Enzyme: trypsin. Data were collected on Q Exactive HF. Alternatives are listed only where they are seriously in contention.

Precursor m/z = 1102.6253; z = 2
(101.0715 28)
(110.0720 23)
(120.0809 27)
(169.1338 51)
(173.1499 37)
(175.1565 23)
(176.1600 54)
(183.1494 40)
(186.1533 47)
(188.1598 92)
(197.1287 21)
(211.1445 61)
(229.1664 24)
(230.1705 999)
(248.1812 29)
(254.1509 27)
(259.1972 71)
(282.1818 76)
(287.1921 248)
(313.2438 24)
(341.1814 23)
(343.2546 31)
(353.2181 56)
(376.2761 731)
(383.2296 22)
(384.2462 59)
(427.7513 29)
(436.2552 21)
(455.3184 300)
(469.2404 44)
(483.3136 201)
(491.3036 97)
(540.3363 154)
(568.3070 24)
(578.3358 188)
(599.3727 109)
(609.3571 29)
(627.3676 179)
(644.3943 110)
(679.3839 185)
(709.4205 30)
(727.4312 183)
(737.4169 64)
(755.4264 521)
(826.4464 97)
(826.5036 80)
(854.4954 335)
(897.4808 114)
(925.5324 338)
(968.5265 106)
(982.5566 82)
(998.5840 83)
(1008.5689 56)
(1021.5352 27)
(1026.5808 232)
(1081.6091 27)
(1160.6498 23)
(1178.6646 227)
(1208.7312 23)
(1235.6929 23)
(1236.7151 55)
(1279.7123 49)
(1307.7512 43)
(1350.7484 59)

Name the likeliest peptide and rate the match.
(tmt)-GPVGSQVATPLAAFTSDK(tmt)
Posterior probability: 0.99

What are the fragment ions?
y1: 376.2761
y2: 491.3036
y3: 578.3358
y4: 679.3839
y5: 826.4464
y7: 968.5265
y8: 1081.6091
y9: 1178.6646
y10: 1279.7123
y11: 1350.7484
b1: 287.1921
b2: 384.2462
b3: 483.3136
b4: 540.3363
b5: 627.3676
b6: 755.4264
b7: 854.4954
b8: 925.5324
b9: 1026.5808
b11: 1236.7151
b12: 1307.7512
y9-H2O: 1160.6498
b5-H2O: 609.3571
b6-H2O: 737.4169
b9-H2O: 1008.5689
a1: 259.1972
a3: 455.3184
a5: 599.3727
a6: 727.4312
a7: 826.5036
a9: 998.5840
int(PV-CO): 169.1338
int(PL-CO): 183.1494
int(PV): 197.1287
int(PL): 211.1445
int(PVG): 254.1509
int(PLA): 282.1818
int(PVGS): 341.1814
int(PLAA): 353.2181
int(ATPL): 383.2296
int(PVGSQ): 469.2404
int(PVGSQV): 568.3070
Imm-Q: 101.0715
Imm-F: 120.0809
intact tag: 230.1705